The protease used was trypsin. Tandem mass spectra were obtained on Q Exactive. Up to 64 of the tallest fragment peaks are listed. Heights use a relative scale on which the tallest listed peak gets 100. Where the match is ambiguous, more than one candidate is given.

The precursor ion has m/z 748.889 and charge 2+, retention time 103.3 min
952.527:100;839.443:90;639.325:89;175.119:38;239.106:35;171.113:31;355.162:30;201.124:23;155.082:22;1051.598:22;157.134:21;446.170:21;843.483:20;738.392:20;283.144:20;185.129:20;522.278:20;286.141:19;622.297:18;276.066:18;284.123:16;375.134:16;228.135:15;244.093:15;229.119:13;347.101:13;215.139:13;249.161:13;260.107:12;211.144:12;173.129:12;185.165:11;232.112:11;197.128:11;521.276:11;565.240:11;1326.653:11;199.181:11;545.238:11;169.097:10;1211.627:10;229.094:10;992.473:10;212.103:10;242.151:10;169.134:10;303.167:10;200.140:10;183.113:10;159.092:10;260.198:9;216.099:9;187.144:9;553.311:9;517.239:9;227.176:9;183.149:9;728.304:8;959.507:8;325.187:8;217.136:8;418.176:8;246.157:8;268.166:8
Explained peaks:
175.119  y1
639.325  y5
738.392  y6
839.443  y7
952.527  y8
1051.598  y9
1211.627  y10
1326.653  y11
171.113  b2
286.141  b3
446.170  b4
545.238  b5
622.297  y5-NH3
418.176  a4
155.082  int. PG
169.134  int. VP-CO
173.129  int. TV-CO
183.113  int. TV-H2O
187.144  int. IT-CO
197.128  int. VP
201.124  int. TV
215.139  int. IT
232.112  int. C(+57.02)V-CO
260.107  int. C(+57.02)V
276.066  int. DC(+57.02)
347.101  int. ADC(+57.02)
375.134  int. DC(+57.02)V
Potential peptides:
- VADC(+57.02)VITVPGFYR (99%)
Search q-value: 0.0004
Observed mass: 1495.763 Da
Residues the ladder does not order: V1-A2, P9-Y12